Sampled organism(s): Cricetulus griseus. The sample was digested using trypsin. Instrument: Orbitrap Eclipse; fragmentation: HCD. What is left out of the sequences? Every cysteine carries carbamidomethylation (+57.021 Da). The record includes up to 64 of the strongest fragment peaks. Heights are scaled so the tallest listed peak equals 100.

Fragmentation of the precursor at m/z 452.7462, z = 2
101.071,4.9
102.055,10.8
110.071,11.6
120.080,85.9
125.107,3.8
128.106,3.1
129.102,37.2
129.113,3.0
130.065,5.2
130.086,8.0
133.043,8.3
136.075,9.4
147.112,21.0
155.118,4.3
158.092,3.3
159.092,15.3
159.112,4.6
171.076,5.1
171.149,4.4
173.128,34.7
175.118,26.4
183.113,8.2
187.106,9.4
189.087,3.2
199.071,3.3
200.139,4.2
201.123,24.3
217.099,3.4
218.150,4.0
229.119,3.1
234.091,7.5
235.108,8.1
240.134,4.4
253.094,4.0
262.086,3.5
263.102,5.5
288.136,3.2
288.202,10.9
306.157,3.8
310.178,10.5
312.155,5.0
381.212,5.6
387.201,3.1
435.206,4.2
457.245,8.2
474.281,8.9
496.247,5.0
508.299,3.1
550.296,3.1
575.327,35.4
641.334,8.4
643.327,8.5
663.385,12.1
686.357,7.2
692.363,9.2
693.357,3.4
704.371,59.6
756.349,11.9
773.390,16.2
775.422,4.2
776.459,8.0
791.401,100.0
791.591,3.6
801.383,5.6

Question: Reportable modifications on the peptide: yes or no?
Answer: No reportable modification.

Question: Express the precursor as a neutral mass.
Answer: Evaluating 2 × (m/z − 1.00728) gives 903.478 Da.

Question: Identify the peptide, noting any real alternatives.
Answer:
#1 LSETWLR, probability 0.99

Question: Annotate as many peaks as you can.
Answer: 175.118 (y1 +R) | 288.202 (y2 +L) | 474.281 (y3 +W) | 575.327 (y4 +T) | 704.371 (y5 +E) | 791.401 (y6 +S) | 201.123 (b2 +LS) | 158.092 (y1-NH3) | 686.357 (y5-H2O) | 773.390 (y6-H2O) | 387.201 (y6-H2O 2+) | 183.113 (b2-H2O) | 312.155 (b3-H2O) | 173.128 (a2) | 102.055 (E immonium) | 129.113 (R immonium) | 159.092 (W immonium)

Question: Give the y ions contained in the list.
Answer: y1, y2, y3, y4, y5 and y6.

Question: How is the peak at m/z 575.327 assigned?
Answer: Peak at m/z 575.327, assigned y4: the last 4 residues (TWLR), charge 1+.

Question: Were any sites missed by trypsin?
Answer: It has none.